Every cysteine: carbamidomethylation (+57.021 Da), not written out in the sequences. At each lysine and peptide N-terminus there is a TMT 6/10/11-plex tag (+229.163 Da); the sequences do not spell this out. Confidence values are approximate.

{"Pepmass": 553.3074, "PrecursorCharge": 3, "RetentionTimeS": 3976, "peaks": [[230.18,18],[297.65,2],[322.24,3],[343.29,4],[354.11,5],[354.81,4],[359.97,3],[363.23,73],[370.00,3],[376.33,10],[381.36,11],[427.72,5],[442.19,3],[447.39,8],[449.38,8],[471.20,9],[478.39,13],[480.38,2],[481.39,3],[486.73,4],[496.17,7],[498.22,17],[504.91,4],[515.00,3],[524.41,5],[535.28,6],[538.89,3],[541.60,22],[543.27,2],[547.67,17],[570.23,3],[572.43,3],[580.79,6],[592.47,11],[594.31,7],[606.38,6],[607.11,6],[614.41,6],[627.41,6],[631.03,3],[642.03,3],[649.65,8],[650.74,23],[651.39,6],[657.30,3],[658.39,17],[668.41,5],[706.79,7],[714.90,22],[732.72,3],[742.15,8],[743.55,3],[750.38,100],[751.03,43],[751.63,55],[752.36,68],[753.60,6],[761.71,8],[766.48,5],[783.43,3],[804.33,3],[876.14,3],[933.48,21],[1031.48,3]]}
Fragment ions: nothing assigned
Sequence: unidentified
Measured neutral mass: 1656.900 Da

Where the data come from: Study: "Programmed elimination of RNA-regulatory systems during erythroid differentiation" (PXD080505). Organisms in this study: Homo sapiens and Mus musculus. The sample: material: sorted blood reticulocytes; method: TMT multiplexed, SPS-MS3 with FAIMS; fraction: BPRP fraction 05. The digest was prepared with trypsin. Fragmentation used: CID. Expect fragment mass errors of up to 0.5 m/z.